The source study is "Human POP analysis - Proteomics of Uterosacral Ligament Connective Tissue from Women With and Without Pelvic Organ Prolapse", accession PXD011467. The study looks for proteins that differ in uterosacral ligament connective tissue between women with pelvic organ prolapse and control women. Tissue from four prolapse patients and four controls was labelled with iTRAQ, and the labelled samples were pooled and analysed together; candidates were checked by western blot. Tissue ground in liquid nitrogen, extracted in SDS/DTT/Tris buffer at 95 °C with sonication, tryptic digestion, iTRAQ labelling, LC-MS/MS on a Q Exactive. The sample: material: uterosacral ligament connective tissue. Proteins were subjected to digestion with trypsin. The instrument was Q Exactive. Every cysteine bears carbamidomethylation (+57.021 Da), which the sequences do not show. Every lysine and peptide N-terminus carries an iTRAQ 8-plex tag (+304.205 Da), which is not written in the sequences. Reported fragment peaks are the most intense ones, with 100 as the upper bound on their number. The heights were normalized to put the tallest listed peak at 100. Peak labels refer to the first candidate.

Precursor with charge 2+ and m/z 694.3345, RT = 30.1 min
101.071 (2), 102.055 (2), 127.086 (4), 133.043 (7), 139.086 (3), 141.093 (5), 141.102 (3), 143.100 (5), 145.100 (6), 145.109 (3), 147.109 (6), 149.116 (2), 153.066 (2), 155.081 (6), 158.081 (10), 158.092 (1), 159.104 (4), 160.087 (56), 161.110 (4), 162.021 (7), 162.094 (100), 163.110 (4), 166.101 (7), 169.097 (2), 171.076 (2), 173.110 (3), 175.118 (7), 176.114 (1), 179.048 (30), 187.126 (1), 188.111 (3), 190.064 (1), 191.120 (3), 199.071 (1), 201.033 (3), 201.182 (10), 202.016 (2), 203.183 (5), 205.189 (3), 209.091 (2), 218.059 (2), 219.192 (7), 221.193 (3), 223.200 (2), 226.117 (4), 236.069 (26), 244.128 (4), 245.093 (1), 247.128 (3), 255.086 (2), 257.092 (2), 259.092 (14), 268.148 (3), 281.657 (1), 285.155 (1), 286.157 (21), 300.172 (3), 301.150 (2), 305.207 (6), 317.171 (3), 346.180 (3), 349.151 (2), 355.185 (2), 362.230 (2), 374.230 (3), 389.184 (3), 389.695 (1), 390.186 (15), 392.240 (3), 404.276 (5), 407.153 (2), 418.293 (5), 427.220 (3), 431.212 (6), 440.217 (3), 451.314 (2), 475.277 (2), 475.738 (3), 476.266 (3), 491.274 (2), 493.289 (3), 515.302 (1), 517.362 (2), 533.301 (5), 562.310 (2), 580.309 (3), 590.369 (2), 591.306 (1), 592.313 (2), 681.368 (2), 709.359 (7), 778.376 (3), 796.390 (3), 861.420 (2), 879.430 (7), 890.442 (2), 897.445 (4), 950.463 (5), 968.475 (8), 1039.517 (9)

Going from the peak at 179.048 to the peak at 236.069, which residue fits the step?
With a residue mass of 57.021, glycine (G) matches the gap of 57.021.

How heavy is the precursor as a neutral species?
That works out to 1386.654 Da: (m/z − 1.00728) × 2.

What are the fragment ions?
[(179.048, "y1+"), (236.069, "y2+"), (349.151, "y3+"), (392.240, "b1+"), (493.289, "b2+"), (580.309, "b3+"), (709.359, "b4+"), (796.390, "b5+"), (897.445, "b6+"), (968.475, "b7+"), (1039.517, "b8+"), (218.059, "y2-H2O+"), (475.277, "b2-H2O+"), (562.310, "b3-H2O+"), (778.376, "b5-H2O+"), (879.430, "b6-H2O+"), (950.463, "b7-H2O+"), (681.368, "a4+"), (102.055, "Imm-E"), (133.043, "Imm-C(cam)"), (305.207, "intact tag")]

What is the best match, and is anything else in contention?
STSESTAALGC (near certain, 99%)

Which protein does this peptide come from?
Immunoglobulin heavy constant gamma 2 (IGHG2, P01859), residues 17 to 27; number of other genes with the same peptide: 1.

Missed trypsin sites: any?
No, none.

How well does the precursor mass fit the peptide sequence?
Error in ppm: -4.3 (calculated m/z 694.3375).

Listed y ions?
y1, y2 and y3.